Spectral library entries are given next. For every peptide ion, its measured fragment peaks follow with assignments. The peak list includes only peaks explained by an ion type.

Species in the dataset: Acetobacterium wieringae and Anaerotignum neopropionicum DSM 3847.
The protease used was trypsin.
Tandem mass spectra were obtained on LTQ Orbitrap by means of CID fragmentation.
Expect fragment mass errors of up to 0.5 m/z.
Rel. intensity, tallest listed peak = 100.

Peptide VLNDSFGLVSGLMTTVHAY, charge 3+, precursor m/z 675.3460
390.20 13 (y3)
489.47 30 (y4)
545.26 19 (b11^2+)
589.72 15 (y11^2+)
590.44 15 (y5)
601.84 12 (b12^2+)
646.36 6 (y12^2+)
691.19 23 (y6)
759.42 40 (b15-H2O^2+)
768.75 15 (b15^2+)
822.46 17 (y7)
886.66 100 (b17^2+)
922.14 40 (b18^2+)
992.54 6 (y9)
1089.80 6 (b11)
Chance of being right: 99%